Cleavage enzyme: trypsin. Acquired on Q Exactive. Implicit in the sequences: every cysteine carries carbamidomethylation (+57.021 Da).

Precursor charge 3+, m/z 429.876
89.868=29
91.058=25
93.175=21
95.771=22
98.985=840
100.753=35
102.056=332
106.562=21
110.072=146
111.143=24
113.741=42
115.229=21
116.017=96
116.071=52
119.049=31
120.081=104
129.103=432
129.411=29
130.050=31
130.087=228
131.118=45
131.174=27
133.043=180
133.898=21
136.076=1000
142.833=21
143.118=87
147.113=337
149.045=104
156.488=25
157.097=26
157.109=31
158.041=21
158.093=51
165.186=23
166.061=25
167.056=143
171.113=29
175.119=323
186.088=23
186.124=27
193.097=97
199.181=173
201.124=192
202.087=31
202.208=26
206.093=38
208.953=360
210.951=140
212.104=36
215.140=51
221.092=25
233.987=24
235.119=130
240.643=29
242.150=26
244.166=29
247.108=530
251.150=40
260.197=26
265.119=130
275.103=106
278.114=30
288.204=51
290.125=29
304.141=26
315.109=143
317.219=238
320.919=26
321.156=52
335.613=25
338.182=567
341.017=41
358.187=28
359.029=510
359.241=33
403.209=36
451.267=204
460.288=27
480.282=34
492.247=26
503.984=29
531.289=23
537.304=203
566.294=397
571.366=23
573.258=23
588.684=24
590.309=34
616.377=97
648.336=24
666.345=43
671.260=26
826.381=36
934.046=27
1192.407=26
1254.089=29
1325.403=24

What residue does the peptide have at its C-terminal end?
K, that is, lysine.

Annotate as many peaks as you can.
mz,ion
136.076,Y immonium
129.103,y1-H2O+
147.113,y1+
102.056,E immonium
317.219,y3+
130.087,y1-NH3+
537.304,y5+
133.043,C(cam) immonium
110.072,H immonium
666.345,y6+
826.381,y7+
212.104,b2+
480.282,y4+
278.114,GYG internal
240.643,y4++
260.197,y2+
648.336,y6-H2O+

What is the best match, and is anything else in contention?
NPHLCEGYGLK
Reliability: very high

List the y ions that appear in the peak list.
y1, y2, y3, y4, y5, y6 and y7.